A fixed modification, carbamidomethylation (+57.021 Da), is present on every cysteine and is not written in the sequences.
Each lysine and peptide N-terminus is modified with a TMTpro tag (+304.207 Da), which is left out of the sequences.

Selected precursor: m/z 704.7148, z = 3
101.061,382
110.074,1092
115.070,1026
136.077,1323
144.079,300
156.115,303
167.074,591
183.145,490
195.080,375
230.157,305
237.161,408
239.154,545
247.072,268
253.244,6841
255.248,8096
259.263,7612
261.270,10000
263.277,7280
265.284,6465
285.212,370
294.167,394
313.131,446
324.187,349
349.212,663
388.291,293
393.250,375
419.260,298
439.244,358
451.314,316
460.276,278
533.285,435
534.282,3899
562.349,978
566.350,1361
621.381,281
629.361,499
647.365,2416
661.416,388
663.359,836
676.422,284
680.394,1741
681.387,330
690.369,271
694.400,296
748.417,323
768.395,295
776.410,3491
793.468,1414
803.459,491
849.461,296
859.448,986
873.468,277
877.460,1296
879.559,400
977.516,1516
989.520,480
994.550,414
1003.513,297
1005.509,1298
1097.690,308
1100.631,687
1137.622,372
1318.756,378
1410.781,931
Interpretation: NDLETQISNLNDK
Estimated confidence: 99%
PTMs: only the fixed ones
Formula: C77[13C]14H152N20[15N]4O32
Theoretical neutral mass: 2111.1356 Da
Precursor error: -6.1 ppm
Cleavages seen: 11 of 12
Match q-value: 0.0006
From protein: Uveal autoantigen with coiled-coil domains and ankyrin repeats (Uaca, A0A8C2L8F7)
Position in protein: 1238-1250
Observed mass: 2111.123 Da
Assignments:
  419.260 b1
  451.314 y1
  534.282 b2
  566.350 y2
  629.361 b3-H2O
  647.365 b3
  663.359 y3-NH3
  680.394 y3
  748.417 a4
  776.410 b4
  793.468 y4
  849.461 a5
  859.448 b5-H2O
  877.460 b5
  977.516 y6-NH3
  994.550 y6
  1005.509 b6

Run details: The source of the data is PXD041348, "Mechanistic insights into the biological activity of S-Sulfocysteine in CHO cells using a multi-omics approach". The origin of the sample is Cricetulus griseus. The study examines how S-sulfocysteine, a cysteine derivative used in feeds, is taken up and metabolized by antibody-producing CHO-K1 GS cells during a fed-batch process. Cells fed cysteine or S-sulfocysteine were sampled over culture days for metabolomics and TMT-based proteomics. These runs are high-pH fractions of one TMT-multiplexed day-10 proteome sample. The sample: run type: fraction series; strain: CHO-K1 GS; material: cells; extract: tryptic peptides, high pH reversed-phase fraction; fraction: fraction 2. Protease for the digest: trypsin. The data come from timsTOF Pro.